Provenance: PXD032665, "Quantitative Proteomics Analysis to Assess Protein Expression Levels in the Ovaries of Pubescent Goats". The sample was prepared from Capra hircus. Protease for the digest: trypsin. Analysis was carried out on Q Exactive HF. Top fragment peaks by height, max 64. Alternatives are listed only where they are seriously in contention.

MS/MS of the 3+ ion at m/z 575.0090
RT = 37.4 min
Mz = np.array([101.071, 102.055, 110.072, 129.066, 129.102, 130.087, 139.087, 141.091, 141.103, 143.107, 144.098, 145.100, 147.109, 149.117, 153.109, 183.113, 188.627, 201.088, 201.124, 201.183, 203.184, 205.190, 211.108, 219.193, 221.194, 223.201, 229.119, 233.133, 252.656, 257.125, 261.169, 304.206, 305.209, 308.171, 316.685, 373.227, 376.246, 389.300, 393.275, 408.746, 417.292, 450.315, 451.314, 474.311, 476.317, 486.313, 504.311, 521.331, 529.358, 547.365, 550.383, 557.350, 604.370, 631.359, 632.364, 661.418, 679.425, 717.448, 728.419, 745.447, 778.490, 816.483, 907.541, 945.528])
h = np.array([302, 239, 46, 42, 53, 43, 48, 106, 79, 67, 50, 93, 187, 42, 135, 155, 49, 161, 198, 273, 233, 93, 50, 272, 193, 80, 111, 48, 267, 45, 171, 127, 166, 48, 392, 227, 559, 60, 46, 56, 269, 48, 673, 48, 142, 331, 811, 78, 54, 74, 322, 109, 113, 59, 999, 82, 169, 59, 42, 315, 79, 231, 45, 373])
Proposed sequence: [iTRAQ8plex]-AQQLAEVEVK[iTRAQ8plex], probability 99%
Modifications: an iTRAQ 8-plex tag on the N-terminus and an iTRAQ 8-plex tag on K10
Molecular formula: C62[13C]14H131N19[15N]2O23
Mass error: -4.9 ppm
Matched intensity: 56%
Cleavages seen: 9 of 9
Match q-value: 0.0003
Species: Capra hircus
Precursor neutral mass: 1722.005 Da
Fragment matches: 101.071 is immonium Q | 102.055 is immonium E | 201.088 is int. AE | 201.124 is int. EV-CO | 211.108 is int. EV-H2O | 229.119 is int. EV | 257.125 is int. QQ | 305.209 is whole tag | 376.246 is b1 | 451.314 is y1 | 476.317 is a2 | 504.311 is b2 | 550.383 is y2 | 604.370 is a3 | 632.364 is b3 | 661.418 is y3-H2O | 679.425 is y3 | 717.448 is a4 | 728.419 is b4-NH3 | 745.447 is b4 | 778.490 is y4 | 816.483 is b5 | 907.541 is y5 | 945.528 is b6